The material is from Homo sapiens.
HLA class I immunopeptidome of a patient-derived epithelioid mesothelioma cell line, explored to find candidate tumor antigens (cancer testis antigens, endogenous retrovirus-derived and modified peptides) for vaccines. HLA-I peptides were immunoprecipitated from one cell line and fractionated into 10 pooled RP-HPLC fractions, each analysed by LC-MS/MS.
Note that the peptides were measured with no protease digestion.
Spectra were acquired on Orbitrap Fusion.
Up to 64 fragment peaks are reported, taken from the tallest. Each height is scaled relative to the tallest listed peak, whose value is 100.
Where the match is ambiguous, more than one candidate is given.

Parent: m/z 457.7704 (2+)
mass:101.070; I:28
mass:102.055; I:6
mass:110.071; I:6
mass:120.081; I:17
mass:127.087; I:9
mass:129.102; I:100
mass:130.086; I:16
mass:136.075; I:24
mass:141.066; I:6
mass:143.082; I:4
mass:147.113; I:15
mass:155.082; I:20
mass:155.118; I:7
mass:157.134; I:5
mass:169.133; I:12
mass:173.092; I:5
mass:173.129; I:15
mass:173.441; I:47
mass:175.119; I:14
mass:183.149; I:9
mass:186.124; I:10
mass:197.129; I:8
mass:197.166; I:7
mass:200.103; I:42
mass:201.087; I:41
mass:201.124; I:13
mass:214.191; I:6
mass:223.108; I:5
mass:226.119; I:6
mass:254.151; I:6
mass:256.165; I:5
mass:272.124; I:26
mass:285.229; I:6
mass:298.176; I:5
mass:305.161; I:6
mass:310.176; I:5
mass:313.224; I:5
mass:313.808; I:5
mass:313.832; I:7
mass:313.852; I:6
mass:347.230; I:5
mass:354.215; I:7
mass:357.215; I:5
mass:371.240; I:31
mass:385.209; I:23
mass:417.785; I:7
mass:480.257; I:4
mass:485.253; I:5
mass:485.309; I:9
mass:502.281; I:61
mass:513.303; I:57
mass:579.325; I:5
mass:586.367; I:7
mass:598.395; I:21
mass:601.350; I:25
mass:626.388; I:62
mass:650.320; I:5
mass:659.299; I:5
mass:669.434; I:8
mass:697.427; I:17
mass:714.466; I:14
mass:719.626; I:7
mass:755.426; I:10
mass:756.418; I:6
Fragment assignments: {"b3 +KIA": 313.224, "b5 +AE": 513.303, "b6 +I": 626.388, "b7 +A": 697.427, "y2-H2O": 200.103, "y2-NH3": 201.087, "y3-NH3": 272.124, "y4-NH3": 385.209, "a2": 214.191, "a3": 285.229, "a5": 485.309, "a6": 598.395, "a7": 669.434, "internal-IAA": 256.165, "immonium Q": 101.070, "immonium E": 102.055}
Matches:
  KIAAEIAQA: 95%
PTMs: none; Molecular formula: C40H71N11O13; Calculated mass: 913.5233 Da; Intensity explained: 36%; Organism: Homo sapiens; Observed mass: 913.526 Da